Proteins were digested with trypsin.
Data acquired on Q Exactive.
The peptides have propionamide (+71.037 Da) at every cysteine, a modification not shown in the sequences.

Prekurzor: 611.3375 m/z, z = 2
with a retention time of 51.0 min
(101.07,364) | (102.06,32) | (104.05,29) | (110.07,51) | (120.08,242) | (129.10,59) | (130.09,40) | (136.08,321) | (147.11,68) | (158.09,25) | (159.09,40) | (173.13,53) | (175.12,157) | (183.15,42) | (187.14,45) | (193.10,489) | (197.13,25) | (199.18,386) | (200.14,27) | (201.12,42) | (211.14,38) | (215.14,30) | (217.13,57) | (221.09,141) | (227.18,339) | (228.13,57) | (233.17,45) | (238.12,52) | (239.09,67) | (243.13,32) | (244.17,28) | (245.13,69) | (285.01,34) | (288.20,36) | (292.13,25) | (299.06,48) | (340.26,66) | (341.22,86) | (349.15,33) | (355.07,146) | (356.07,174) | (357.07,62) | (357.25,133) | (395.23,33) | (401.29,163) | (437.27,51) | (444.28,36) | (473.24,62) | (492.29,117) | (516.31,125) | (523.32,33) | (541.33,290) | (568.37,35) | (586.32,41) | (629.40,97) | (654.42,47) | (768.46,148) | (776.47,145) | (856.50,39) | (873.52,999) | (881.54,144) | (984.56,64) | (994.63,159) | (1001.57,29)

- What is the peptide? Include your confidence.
  GYQPFIDLLR, probability 99%

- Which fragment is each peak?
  [(101.07, "imm(Q)"), (120.08, "imm(F)"), (136.08, "imm(Y)"), (158.09, "y1-NH3"), (175.12, "y1"), (193.10, "a2"), (217.13, "PF-CO internal"), (221.09, "b2"), (245.13, "PF internal"), (288.20, "y2"), (292.13, "YQ internal"), (349.15, "b3"), (401.29, "y3"), (437.27, "y7^2+"), (473.24, "PFID internal"), (492.29, "y8-H2O^2+"), (516.31, "y4"), (586.32, "PFIDL internal"), (629.40, "y5"), (776.47, "y6"), (856.50, "y7-NH3"), (873.52, "y7"), (984.56, "y8-NH3"), (1001.57, "y8")]
Probably mixed in: LLLLNIPSPIK/2 at m/z 610.90, with y1 147.11, b2 227.18, b3 340.26, y3 357.25, y4 444.28, y5 541.33, y6 654.42, y7 768.46, y8 881.54, y9 994.63